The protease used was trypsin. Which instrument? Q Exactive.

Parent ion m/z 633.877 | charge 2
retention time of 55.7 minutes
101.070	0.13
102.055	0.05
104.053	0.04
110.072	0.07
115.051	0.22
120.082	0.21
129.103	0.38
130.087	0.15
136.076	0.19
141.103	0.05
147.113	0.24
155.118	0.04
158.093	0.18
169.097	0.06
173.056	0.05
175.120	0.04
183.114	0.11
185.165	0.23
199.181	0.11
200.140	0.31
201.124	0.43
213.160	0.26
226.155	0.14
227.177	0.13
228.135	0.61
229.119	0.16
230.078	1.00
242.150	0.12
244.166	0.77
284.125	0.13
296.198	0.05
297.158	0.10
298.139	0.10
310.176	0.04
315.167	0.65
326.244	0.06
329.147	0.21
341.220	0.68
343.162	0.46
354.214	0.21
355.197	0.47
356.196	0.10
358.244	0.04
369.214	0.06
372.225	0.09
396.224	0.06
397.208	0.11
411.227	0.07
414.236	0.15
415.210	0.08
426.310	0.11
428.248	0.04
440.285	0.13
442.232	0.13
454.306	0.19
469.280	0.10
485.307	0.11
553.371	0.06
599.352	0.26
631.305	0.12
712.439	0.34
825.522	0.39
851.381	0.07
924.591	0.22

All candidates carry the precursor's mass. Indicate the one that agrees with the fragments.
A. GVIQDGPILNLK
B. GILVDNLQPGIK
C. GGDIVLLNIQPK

C = GGDIVLLNIQPK.

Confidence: near certain
Identified fragments: 101.070 imm(Q) | 115.051 b2 | 129.103 y1-18 | 130.087 y1-17 | 147.113 y1 | 226.155 y2-18 | 230.078 b3 | 244.166 y2 | 315.167 a4 | 326.244 IVL internal | 341.220 LLN internal | 343.162 b4 | 354.214 y3-18 | 355.197 y3-17 | 356.196 NIQ internal | 372.225 y3 | 414.236 a5 | 440.285 VLLN internal | 442.232 b5 | 454.306 LLNI internal | 469.280 LNIQ internal | 485.307 y4 | 599.352 y5 | 712.439 y6 | 825.522 y7 | 924.591 y8